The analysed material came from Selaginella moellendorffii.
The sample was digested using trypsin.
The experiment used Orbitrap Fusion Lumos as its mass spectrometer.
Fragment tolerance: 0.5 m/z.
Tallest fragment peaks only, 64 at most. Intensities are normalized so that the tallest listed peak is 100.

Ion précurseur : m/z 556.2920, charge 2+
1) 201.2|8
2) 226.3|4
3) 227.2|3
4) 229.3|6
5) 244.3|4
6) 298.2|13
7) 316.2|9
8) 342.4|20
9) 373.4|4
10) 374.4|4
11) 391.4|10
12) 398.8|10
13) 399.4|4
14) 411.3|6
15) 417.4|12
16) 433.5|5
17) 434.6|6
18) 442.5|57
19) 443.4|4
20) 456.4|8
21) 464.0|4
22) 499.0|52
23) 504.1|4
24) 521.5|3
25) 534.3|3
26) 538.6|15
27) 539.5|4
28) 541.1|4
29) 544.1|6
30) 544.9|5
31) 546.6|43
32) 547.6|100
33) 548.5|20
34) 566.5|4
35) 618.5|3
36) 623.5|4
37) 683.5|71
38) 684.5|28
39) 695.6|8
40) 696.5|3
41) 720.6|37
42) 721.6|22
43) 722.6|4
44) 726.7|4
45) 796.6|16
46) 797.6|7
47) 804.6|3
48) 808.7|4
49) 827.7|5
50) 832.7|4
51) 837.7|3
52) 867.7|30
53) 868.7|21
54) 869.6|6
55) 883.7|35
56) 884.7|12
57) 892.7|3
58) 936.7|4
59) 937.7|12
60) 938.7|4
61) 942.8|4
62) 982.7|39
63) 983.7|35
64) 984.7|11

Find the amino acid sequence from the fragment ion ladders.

Converting the precursor at m/z 556.2920 (2+) to neutral mass gives 1110.569 Da.

y series, C-terminal end first, starting from the mass of water plus a proton (19.018):
y? 417.4: +398.4 = residues not identified by this step
y? 546.6: +129.2 = E
y? 683.5: +136.9 = H
y? 796.6: +113.1 = L/I
y? 883.7: +87.1 = S
Going from the last y ion to the whole peptide (MH+): 227.9 = possibly D + L/I, or E + V, or M + P, or N + N

Reading from the N-terminal end, the b series starts at a proton (1.007):
b2 229.3: +228.3 = possibly D + L/I, or E + V, or M + P, or N + N
b3 316.2: +86.9 = S
b5 566.5: +250.3 = possibly C + F, or C + M(+15.99), or H + L/I, or S + Y
b6 695.6: +129.1 = E
b7 808.7: +113.1 = L/I
b8 937.7: +129.0 = E
Interval from the last b ion to the full peptide (MH+ less H2O): 155.9 = R

Partial sequence: [gap 228.3]SLHELER. L = Leu or Ile.

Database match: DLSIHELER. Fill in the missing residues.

228.3: DL, 228.111 by calculation
Its calculated mass is 1110.567 Da, and the precursor gives 1110.569.

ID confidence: near certain
Annotated peaks: 547.6 = precursor-H2O²⁺, 683.5 = y5, 442.5 = y7²⁺, 499.0 = y8²⁺, 546.6 = y4, 883.7 = y7, 684.5 = y5 13C, 342.4 = y5²⁺, 796.6 = y6, 298.2 = b3-H2O, 884.7 = y7 13C, 937.7 = b8, 417.4 = y3, 398.8 = y6²⁺, 316.2 = b3, 201.2 = a2, 695.6 = b6, 797.6 = y6 13C, 411.3 = b4-H2O, 229.3 = b2, 566.5 = b5, 938.7 = b8 13C, 808.7 = b7, 399.4 = y3-H2O, 696.5 = b6 13C